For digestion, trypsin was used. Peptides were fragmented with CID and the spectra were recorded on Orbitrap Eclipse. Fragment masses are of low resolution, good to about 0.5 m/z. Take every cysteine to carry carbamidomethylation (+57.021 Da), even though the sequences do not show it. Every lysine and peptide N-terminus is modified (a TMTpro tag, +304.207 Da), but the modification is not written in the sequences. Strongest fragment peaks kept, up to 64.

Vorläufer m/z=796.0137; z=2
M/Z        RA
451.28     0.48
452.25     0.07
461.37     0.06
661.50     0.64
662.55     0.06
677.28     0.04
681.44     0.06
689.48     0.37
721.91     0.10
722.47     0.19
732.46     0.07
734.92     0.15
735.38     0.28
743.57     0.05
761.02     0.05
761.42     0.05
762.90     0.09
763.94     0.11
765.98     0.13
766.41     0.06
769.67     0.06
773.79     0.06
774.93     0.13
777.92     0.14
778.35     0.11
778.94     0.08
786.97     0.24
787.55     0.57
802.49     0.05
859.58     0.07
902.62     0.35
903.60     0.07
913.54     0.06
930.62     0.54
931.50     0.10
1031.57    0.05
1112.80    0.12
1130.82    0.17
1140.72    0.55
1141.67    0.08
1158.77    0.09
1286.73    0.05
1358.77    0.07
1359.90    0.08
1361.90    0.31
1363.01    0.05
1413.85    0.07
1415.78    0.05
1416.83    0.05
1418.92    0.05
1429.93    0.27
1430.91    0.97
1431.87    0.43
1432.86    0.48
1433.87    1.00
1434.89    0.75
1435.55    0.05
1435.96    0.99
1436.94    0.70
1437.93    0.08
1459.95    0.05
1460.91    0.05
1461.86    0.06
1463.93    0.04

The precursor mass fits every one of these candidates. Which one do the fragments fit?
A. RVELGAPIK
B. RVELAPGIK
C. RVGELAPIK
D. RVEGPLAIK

A. The counts of b and y ions that match are 12 for A, 9 for B, 9 for C and 8 for D.

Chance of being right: 99%
Fragment assignments: {"y1": 451.28, "y1+i": 452.25, "b1": 461.37, "y3 or a3": 661.50, "b3": 689.48, "y4": 732.46, "precursor-18^2": 786.97, "b4": 802.49, "b5": 859.58, "y6": 902.62, "y6+i": 903.60, "b6-17": 913.54, "b6": 930.62, "b6+i": 931.50, "y7": 1031.57, "y8-18 or a8": 1112.80, "y8": 1130.82, "b8": 1140.72, "b8+i": 1141.67}